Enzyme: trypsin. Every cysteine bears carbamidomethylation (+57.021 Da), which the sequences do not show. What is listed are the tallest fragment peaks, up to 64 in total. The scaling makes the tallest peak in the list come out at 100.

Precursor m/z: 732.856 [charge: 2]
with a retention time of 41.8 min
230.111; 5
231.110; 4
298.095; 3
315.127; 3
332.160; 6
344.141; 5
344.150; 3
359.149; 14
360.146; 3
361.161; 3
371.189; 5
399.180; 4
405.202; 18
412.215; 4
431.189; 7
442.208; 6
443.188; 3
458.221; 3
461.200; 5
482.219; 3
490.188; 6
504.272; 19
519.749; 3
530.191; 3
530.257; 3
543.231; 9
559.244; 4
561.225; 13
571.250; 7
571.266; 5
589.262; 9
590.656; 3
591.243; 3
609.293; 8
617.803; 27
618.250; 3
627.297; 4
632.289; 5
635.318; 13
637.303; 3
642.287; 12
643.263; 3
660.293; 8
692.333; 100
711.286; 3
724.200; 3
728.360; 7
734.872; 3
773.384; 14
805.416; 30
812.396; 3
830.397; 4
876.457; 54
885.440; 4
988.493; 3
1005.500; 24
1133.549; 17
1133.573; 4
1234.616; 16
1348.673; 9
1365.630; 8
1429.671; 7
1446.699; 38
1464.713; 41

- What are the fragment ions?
  internal TQ 230.111 | b2 231.110 | b3 332.160 | internal EALG 371.189 | y3 405.202 | b4-H2O 442.208 | b4-NH3 443.188 | internal MVET 461.200 | y4 504.272 | b5-H2O 571.250 | b5 589.262 | y11-NH3 2+ 609.293 | y11 2+ 617.803 | y5 635.318 | b6-H2O 642.287 | b6-NH3 643.263 | b6 660.293 | y6 692.333 | b7 773.384 | y7 805.416 | b8-H2O 812.396 | b8 830.397 | y8 876.457 | y9-NH3 988.493 | y9 1005.500 | y10 1133.573 | y11 1234.616 | y12 1365.630 | precursor 1464.713

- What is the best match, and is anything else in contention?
  VMTQEALGMVETR
Assignment confidence: 99%
Also possible: none